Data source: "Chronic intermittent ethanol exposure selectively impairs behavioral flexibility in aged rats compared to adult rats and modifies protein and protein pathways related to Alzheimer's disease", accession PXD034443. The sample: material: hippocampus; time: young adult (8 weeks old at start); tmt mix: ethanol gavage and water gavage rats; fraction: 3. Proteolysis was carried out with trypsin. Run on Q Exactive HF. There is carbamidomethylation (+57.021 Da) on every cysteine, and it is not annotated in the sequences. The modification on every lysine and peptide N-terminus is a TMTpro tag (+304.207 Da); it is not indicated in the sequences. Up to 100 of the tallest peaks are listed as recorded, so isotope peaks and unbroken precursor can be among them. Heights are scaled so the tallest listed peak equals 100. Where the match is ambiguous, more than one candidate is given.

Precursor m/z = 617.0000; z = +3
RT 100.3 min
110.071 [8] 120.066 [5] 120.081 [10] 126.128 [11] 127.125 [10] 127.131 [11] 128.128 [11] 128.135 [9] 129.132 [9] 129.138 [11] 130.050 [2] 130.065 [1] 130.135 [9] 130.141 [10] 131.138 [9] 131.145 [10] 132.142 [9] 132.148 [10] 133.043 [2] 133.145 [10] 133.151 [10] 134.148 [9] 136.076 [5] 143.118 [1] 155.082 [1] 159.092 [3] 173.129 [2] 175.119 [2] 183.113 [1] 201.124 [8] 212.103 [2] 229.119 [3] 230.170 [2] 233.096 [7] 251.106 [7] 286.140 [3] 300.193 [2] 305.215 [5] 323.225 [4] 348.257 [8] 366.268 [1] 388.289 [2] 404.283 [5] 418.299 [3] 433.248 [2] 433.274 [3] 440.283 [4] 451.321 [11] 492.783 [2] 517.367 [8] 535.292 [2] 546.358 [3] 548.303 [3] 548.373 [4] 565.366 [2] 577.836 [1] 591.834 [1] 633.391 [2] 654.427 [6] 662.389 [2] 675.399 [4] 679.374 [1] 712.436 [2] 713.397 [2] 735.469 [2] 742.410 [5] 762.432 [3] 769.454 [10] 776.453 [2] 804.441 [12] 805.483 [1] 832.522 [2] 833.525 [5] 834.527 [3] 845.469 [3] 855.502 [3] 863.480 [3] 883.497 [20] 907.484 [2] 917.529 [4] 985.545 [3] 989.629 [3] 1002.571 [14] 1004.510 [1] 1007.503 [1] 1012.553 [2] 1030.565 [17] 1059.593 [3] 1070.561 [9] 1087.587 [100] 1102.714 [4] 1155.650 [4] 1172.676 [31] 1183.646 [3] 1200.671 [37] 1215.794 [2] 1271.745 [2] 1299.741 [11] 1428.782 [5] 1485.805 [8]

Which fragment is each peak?
110.071 immonium H | 120.066 y_1 | 120.081 immonium F | 126.128 tag reporter | 127.125 tag reporter | 127.131 tag reporter | 128.128 tag reporter | 128.135 tag reporter | 129.132 tag reporter | 129.138 tag reporter | 130.135 tag reporter | 130.141 tag reporter | 131.138 tag reporter | 131.145 tag reporter | 132.142 tag reporter | 132.148 tag reporter | 133.145 tag reporter | 133.151 tag reporter | 134.148 tag reporter | 201.124 VE-CO internal | 229.119 VE internal | 233.096 y_2-H2O | 251.106 y_2 | 286.140 VEG internal | 305.215 whole tag | 404.283 b_1 | 433.248 b_5-H2O 2+ | 517.367 b_2 | 535.292 b_7-H2O 2+ | 591.834 b_8-H2O 2+ | 654.427 b_3 | 769.454 b_4 | 855.502 a_5 | 883.497 b_5 | 1002.571 a_6 | 1012.553 b_6-H2O | 1030.565 b_6 | 1059.593 a_7 | 1070.561 b_7-NH3 | 1087.587 b_7 | 1172.676 a_8 | 1183.646 b_8-NH3 | 1200.671 b_8 | 1271.745 a_9 | 1299.741 b_9 | 1428.782 b_10 | 1485.805 b_11

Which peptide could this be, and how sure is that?
VIHDNFGIVEGLMT, probability 99%

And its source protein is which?
Glyceraldehyde-3-phosphate dehydrogenase (Gapdh, P04797), residues 161 to 174; it is shared, with other genes numbering 9.

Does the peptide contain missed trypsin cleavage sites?
Missed sites: 0.

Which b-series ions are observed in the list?
b1, b2, b3, b4, b5, b6, b7, b8, b9, b10 and b11.

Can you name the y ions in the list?
y1 and y2.